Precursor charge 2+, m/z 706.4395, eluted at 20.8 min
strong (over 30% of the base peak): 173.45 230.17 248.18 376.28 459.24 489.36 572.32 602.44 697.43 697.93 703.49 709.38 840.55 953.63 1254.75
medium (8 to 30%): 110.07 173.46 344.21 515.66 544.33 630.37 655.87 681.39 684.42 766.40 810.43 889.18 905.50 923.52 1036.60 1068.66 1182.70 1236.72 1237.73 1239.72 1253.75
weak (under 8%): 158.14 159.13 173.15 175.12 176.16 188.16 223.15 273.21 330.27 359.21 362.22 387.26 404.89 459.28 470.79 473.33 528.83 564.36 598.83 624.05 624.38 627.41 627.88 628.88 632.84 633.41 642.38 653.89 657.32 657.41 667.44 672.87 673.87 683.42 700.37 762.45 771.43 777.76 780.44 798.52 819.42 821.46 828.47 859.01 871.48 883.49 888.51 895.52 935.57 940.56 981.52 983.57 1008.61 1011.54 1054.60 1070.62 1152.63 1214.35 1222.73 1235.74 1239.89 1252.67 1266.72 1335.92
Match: [+229.1629]-NDIHTLLK[+229.1629]
Estimated confidence: 0.99
Modifications: a TMT 6/10/11-plex tag on the N-terminus and a TMT 6/10/11-plex tag on K8 | Formula: C58[13C]8H112N14[15N]2O17 | Monoisotopic mass: 1410.8600 Da | Mass error: +3.1 ppm | Intensity explained: 57% | Bonds covered: 7 of 7 | Source protein: Eukaryotic translation elongation factor 1 epsilon-1 (EEF1E1, O43324) | Species: Homo sapiens | Residues whose order the peaks leave open: none
Peak assignments: H immonium 110.07; intact tag 230.17; b1 344.21; y1 376.28; b2 459.24; y2 489.36; a3 544.33; b3 572.32; y3 602.44; a4 681.39; p-18^2 697.43; p-18^2+i 697.93; y4 703.49; b4 709.38; b5 810.43; y5 840.55; a6 895.52; b6-18 905.50; b6 923.52; y6 953.63; a7 1008.61; b7 1036.60; y7 1068.66

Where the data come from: Sample source (organism): Homo sapiens. Sample details: material: sperm from semen; clinical group: normal. Proteins were digested with trypsin. The mass spectrometer used was Orbitrap Fusion, with HCD as the fragmentation method.